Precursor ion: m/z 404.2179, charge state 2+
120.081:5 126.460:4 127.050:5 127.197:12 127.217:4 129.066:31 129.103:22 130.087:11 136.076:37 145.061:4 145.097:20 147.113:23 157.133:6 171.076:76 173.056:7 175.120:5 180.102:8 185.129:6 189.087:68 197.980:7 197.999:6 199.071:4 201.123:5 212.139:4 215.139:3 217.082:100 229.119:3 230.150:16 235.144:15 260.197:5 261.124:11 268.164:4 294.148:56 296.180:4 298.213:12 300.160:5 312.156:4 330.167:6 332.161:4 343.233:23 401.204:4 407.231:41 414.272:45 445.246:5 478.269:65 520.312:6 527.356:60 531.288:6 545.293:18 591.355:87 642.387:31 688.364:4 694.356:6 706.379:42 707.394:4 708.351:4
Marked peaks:
147.113,y1 +K
294.148,y2 +M[+15.9949]
407.231,y3 +L
478.269,y4 +A
591.355,y5 +L
296.180,y5^2+
706.379,y6 +D
217.082,b2 +TD
330.167,b3 +L
401.204,b4 +A
129.103,y1-18
130.087,y1-17
230.150,y2-64
343.233,y3-64
414.272,y4-64
527.356,y5-64
688.364,y6-18
199.071,b2-18
312.156,b3-18
189.087,a2
157.133,internal LA-28
185.129,internal LA
201.123,internal DL-28
229.119,internal DL
261.124,internal LM[+15.9949]
298.213,internal LAL
332.161,internal ALM[+15.9949]
445.246,internal LALM[+15.9949]
Possible sequences:
1. TDLALM[+15.9949]K (firm, 99%)
Mods: oxidation on M6
Chemical formula: C34H62N8O12S
Theoretical neutral mass: 806.4208 Da
Backbone bonds with an ion: 6 of 6
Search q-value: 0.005
Source protein: Semaphorin-5B (Sema5b, A0A2B4SZG8)
Protein positions: 115-121
Precursor neutral mass: 806.421 Da
Residues the ladder does not order: none

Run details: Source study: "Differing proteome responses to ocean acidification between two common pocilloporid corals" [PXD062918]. Material from Stylophora pistillata was analysed. The sample: material: whole body tissue; treatment: seawater pCO2 ~480 ppm (control); time: 62 days; medium: seawater at 28 C; method: Q Exactive HF, label-free. The protease here was trypsin. Method used for fragmentation: HCD.